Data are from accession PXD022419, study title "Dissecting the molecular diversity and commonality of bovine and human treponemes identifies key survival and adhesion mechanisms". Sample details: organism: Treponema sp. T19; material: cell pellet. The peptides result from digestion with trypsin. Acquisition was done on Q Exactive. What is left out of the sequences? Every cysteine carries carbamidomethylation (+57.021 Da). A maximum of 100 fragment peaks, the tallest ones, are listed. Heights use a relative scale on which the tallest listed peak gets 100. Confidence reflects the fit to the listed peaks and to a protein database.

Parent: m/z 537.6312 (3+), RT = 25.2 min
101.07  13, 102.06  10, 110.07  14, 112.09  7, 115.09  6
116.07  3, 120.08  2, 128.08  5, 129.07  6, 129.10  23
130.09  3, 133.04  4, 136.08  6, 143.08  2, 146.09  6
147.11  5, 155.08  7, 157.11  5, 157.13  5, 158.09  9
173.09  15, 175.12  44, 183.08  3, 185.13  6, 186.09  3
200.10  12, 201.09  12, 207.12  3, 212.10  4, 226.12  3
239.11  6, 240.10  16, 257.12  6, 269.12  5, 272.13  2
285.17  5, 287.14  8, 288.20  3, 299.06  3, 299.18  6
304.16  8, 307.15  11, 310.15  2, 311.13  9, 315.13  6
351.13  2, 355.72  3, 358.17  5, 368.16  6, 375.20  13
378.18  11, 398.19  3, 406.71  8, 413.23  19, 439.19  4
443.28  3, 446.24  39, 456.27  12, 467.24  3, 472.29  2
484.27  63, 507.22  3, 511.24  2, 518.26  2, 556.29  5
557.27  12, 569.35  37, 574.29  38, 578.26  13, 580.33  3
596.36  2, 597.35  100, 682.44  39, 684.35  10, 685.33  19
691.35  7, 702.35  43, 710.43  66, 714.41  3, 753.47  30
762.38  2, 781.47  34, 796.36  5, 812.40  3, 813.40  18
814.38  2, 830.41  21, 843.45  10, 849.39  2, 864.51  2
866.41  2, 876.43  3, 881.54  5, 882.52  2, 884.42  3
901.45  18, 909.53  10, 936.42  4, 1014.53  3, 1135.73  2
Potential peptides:
* RQQALLAQQQAAER: almost certain
Modified residues: none; Elemental formula: C66H115N25O22; Calculated mass: 1609.8649 Da; Precursor mass error: +4.3 ppm; Protein: Tetratricopeptide repeat protein (HMPREF9195_01050, A0AA87TGN9); Observed mass: 1609.872 Da
Ion assignments: Imm-E 102.06; Imm-R-NH3 112.09; AA-CO internal 115.09; AA internal 143.08; y1-H2O+ 157.11; AL-CO internal 157.13; y1-NH3+ 158.09; AE-CO internal 173.09; y1+ 175.12; AE-H2O internal 183.08; AL internal 185.13; QA internal 200.10; AE internal 201.09; b3++ 207.12; QQ internal 257.12; AAE internal 272.13; b2+ 285.17; y2-NH3+ 287.14; b5++ 299.18; y2+ 304.16; b6++ 355.72; y3-NH3+ 358.17; y3+ 375.20; y7-H2O++ 406.71; b3+ 413.23; y4+ 446.24; a4+ 456.27; b4-NH3+ 467.24; b4+ 484.27; y5-H2O+ 556.29; y5-NH3+ 557.27; a5+ 569.35; y5+ 574.29; b5-NH3+ 580.33; b5+ 597.35; a6+ 682.44; y6-H2O+ 684.35; y6-NH3+ 685.33; y6+ 702.35; b6+ 710.43; a7+ 753.47; b7+ 781.47; y7-H2O+ 812.40; y7+ 830.41; a8+ 881.54; y8-NH3+ 884.42; y8+ 901.45; b8+ 909.53